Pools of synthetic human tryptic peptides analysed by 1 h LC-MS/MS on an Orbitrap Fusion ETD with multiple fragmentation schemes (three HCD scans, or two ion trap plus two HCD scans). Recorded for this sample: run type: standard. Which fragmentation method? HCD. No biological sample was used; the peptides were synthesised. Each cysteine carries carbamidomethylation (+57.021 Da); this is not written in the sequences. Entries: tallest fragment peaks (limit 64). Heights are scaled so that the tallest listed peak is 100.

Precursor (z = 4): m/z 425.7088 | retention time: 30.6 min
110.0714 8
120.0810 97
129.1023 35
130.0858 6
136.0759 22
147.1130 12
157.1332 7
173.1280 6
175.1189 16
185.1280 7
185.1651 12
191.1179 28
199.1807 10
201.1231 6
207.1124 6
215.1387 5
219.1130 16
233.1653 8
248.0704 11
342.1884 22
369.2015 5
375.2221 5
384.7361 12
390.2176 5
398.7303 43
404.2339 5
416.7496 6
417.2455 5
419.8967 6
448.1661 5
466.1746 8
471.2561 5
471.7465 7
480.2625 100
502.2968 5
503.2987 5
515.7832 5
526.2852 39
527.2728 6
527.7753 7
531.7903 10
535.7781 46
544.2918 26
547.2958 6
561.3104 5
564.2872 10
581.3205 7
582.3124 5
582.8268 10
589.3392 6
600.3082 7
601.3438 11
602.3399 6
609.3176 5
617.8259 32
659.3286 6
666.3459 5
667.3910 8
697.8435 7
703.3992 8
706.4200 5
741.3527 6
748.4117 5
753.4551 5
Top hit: AFSCFQYLSQHRR (prob. 99%)
Modified residues: only the fixed ones
Calculated monoisotopic mass: 1698.8049 Da
Precursor mass error: +0.7 ppm
Share of listed intensity explained: 61%
Measured neutral mass: 1698.806 Da
Annotated peaks:
110.0714 8 imm(H)
120.0810 97 imm(F)
129.1023 35 n/a
130.0858 6 n/a
136.0759 22 imm(Y)
147.1130 12 n/a
157.1332 7 n/a
173.1280 6 int. LS-CO
175.1189 16 y_1+
185.1280 7 n/a
185.1651 12 n/a
191.1179 28 a_2+
199.1807 10 n/a
201.1231 6 int. LS
207.1124 6 n/a
215.1387 5 n/a
219.1130 16 b_2+
233.1653 8 n/a
248.0704 11 int. SC
342.1884 22 y_5++
369.2015 5 n/a
375.2221 5 n/a
384.7361 12 n/a
390.2176 5 y_6-NH3++
398.7303 43 y_6++
404.2339 5 n/a
416.7496 6 n/a
417.2455 5 n/a
419.8967 6 n/a
448.1661 5 b_4-H2O+
466.1746 8 b_4+
471.2561 5 y_7-H2O++
471.7465 7 y_7-NH3++
480.2625 100 y_7++
502.2968 5 n/a
503.2987 5 n/a
515.7832 5 n/a
526.2852 39 n/a
527.2728 6 n/a
527.7753 7 n/a
531.7903 10 n/a
535.7781 46 y_8-NH3++
544.2918 26 y_8++
547.2958 6 n/a
561.3104 5 n/a
564.2872 10 n/a
581.3205 7 n/a
582.3124 5 n/a
582.8268 10 n/a
589.3392 6 n/a
600.3082 7 n/a
601.3438 11 n/a
602.3399 6 n/a
609.3176 5 y_9-NH3++
617.8259 32 y_9++
659.3286 6 n/a
666.3459 5 y_5-NH3+
667.3910 8 n/a
697.8435 7 y_10++
703.3992 8 n/a
706.4200 5 n/a
741.3527 6 y_11++
748.4117 5 n/a
753.4551 5 n/a